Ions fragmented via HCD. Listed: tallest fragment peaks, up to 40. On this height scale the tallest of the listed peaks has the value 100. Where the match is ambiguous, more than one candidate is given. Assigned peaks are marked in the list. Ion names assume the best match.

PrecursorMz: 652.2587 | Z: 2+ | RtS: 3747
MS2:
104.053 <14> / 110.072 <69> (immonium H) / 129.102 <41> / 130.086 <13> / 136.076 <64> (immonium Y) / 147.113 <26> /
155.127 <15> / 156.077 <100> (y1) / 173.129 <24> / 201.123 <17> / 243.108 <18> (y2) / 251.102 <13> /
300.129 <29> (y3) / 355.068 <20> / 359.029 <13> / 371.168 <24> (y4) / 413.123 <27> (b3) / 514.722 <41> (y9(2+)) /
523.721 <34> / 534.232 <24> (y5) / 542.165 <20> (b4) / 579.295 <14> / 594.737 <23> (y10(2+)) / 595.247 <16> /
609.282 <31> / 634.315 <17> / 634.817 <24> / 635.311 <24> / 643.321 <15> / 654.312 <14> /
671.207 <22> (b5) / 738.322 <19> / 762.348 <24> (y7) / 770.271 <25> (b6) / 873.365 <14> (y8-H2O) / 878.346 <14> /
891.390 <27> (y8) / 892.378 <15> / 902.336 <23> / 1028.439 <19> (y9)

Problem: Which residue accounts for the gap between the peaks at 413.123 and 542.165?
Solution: The residue matching the gap of 129.042 is glutamate (E), residue mass 129.043.

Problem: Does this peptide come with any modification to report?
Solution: Yes, the peptide bears carbamidomethylation on C2.

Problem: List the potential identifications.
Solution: DC(cam)HEEVYAGSH
Assignment confidence: 99%
Other contenders: none

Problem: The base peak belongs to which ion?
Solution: The identity of the m/z 156.077 peak is y1: the last residue (H), charge 1+.

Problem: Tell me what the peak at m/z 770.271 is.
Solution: The annotation at m/z 770.271 is b6, which stands for the first 6 residues (DCHEEV), charge 1+.

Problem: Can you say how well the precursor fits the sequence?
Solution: Referenced to the computed m/z of 652.2540, the error is +7.2 ppm.

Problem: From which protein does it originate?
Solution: Golgi resident protein GCP60 (ACBD3, Q9H3P7), residues 486 to 496.